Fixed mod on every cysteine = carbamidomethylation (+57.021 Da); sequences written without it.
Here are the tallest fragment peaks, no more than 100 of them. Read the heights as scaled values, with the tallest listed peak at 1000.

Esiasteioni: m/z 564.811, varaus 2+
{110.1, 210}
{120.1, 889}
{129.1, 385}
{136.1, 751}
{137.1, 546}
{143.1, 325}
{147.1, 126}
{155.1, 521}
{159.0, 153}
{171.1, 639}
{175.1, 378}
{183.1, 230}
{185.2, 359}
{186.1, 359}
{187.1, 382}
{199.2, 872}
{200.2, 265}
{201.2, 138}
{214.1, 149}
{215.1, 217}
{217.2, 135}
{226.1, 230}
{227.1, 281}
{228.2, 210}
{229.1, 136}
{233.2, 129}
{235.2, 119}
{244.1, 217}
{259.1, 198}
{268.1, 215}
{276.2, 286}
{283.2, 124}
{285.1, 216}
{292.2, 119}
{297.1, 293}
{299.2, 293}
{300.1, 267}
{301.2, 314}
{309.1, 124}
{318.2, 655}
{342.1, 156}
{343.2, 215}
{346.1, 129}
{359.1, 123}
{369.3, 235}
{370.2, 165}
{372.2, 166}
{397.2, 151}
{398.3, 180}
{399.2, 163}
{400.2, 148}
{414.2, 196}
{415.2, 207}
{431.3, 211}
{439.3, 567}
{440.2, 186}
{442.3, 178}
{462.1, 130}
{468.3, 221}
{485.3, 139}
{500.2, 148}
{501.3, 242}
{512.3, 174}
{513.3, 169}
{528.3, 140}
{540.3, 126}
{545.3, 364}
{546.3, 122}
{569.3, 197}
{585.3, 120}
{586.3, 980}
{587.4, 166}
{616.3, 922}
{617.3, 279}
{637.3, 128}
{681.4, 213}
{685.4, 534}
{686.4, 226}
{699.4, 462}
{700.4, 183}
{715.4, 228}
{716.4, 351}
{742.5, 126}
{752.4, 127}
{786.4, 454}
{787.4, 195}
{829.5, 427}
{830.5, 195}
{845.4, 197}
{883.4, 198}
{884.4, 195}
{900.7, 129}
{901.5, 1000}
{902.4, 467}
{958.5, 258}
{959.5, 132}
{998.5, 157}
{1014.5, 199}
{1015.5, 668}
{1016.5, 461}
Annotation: y(1) +K[+8.0142] = 155.1, y(2) +Y = 318.2, y(3) +I = 431.3, y(4) +N = 545.3, y(5) +A = 616.3, y(6) +V = 715.4, y(7) +N = 829.5, y(7)++ = 415.2, y(8) +E = 958.5, y(9) +G = 1015.5, b(2) +LG = 171.1, b(3) +E = 300.1, b(4) +N = 414.2, y(4)-NH3 = 528.3, y(9)-NH3 = 998.5, b(4)-NH3 = 397.2, b(7)-NH3 = 681.4, a(2) = 143.1, imm(Y) = 136.1, y(4) isotope = 546.3, y(5) isotope = 617.3, y(7) isotope = 830.5, y(8) isotope = 959.5, y(9) isotope = 1016.5
Leading candidate: LGENVANIYK[+8.0142]
Match probability: 99%
Mods: a heavy SILAC label on K10; Molecular formula: C44[13C]6H81N11[15N]2O16; Monoisotopic mass: 1127.6066 Da; Explained intensity: 30%; Backbone bonds with an ion: 9 of 9; Source protein: F-box only protein 7 (FBXO7, Q9Y3I1); Location: 290-299; Species: Homo sapiens; Measured neutral mass: 1127.607 Da; Residues the ladder does not order: none

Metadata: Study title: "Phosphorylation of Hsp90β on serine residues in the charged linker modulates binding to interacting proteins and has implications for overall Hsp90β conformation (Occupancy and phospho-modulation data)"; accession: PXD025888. The material is from Homo sapiens. Mass spectrometer: Orbitrap Fusion. Fragment m/z values are accurate only to about 0.5.